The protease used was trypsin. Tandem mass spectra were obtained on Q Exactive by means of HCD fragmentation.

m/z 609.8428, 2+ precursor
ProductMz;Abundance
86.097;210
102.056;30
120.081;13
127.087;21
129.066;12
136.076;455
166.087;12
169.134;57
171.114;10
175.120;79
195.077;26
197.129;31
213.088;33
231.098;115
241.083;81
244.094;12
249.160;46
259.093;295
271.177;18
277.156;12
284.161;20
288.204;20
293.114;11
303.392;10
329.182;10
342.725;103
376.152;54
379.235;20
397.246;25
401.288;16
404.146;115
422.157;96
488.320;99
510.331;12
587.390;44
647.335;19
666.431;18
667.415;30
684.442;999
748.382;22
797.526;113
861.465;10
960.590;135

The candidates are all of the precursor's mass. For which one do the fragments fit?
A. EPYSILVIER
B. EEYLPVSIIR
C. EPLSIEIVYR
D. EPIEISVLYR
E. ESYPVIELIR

Choice B, EEYLPVSIIR. b and y ions matched: 1 for A, 11 for B, 1 for C, 1 for D and 3 for E.

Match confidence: 99%
Annotation: 684.44 is y6, 136.08 is imm Y, 259.09 is b2, 86.10 is imm L/I, 960.59 is y8, 231.10 is a2, 404.15 is b3-H2O, 797.53 is y7, 342.73 is y6++, 488.32 is y4, 422.16 is b3, 241.08 is b2-H2O, 175.12 is y1, 169.13 is internal-PV-CO, 249.16 is internal-YL-CO, 587.39 is y5, 197.13 is internal-PV, 667.42 is y6-NH3, 102.06 is a1, 397.25 is internal-LPVS, 284.16 is internal-PVS, 288.20 is y2, 666.43 is y6-H2O, 271.18 is y2-NH3, 401.29 is y3, 510.33 is internal-PVSII, 277.16 is internal-YL, 293.11 is internal-EY